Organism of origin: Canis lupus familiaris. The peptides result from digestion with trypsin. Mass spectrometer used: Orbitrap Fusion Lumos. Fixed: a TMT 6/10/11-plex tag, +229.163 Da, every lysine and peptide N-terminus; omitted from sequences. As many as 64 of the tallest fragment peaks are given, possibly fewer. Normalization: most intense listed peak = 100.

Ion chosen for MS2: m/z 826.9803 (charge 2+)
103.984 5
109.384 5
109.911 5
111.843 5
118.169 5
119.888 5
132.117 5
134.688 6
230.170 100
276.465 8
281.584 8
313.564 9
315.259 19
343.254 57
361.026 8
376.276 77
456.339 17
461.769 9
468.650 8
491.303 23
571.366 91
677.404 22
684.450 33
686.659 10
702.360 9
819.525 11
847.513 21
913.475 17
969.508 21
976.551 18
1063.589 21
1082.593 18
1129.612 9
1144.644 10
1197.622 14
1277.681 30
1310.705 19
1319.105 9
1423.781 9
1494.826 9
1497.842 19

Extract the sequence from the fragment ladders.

The precursor at m/z 826.9803, charge 2+, has a neutral mass of 1651.946 Da.

y ladder, read from the C-terminal end, beginning with water plus a proton (19.018):
y1 376.276: +357.258 = K(+229.16)
y2 491.303: +115.027 = D
y4 677.404: +186.101 = a gap that could be S + V
y6 969.508: +292.104 = a gap that could be E + Y
y7 1082.593: +113.085 = L/I
y8 1197.622: +115.029 = D
y9 1310.705: +113.083 = L/I
From the end of the y ladder to the whole peptide (MH+): 342.25 = L/I with the terminal +229.16

Take a proton (1.007) as the start and read the b series from the N-terminus:
b1 343.254: +342.247 = L/I with the terminal +229.16
b2 456.339: +113.085 = L/I
b3 571.366: +115.027 = D
b4 684.450: +113.084 = L/I
b5 847.513: +163.063 = Y
b6 976.551: +129.038 = E
b7 1063.589: +87.038 = S
b9 1277.681: +214.092 = a gap that could be D + V
Subtracting water and the last b ion from MH+: 357.26 = K(+229.16)

From b 1063.589, y 491.303 and the neutral mass: 99.07 = V

Record: peptide LLDLYESVDK, matched; mass 1651.944 Da, calculated. Note that the steps do not separate L from I.

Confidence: confident, 99%
Explained peaks: {"y(1) +K": 376.276, "y(2) +D": 491.303, "y(4) +SV": 677.404, "y(6) +YE": 969.508, "y(7) +L": 1082.593, "y(8) +D": 1197.622, "y(9) +L": 1310.705, "b(1) +L": 343.254, "b(2) +L": 456.339, "b(3) +D": 571.366, "b(4) +L": 684.450, "b(5) +Y": 847.513, "b(6) +E": 976.551, "b(7) +S": 1063.589, "b(9) +VD": 1277.681, "b(8)-H2O": 1144.644, "a(1)": 315.259, "tag ion": 230.170}